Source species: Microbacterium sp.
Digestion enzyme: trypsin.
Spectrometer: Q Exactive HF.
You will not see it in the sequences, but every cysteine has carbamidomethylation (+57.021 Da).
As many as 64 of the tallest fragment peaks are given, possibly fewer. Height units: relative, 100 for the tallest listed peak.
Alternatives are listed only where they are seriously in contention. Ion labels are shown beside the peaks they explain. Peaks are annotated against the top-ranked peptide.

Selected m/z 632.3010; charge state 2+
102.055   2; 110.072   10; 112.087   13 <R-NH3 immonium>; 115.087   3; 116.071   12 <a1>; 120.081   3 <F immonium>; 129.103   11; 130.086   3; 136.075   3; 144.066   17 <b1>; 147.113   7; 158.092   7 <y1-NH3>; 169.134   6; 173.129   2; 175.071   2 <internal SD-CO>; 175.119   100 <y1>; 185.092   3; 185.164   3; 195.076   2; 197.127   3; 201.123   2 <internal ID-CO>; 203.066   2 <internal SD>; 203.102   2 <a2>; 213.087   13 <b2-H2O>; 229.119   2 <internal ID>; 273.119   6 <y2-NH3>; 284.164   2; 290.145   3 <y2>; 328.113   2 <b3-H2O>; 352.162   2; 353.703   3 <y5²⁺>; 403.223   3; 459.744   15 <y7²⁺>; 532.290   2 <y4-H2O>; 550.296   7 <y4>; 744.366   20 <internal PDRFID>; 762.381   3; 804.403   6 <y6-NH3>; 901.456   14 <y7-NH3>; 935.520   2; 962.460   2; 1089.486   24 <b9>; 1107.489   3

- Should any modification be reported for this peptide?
  Yes, this peptide has acetylation on the N-terminus.

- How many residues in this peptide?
  It has 10 residues.

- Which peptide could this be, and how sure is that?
  [+42.0106]-TSDPDRFIDR
Chance of being right: 99%
Lower-ranked matches: none in contention

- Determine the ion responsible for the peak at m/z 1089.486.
  That's b9 at m/z 1089.486, in other words the first 9 residues (TSDPDRFID), charge 1+.

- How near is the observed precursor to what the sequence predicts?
  Taking 632.3018 as the calculated m/z, the error equals -1.3 ppm.

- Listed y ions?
  y1, y2, y4, y5 and y7.

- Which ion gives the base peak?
  The identity of the m/z 175.119 peak is y1: the last residue (R), charge 1+.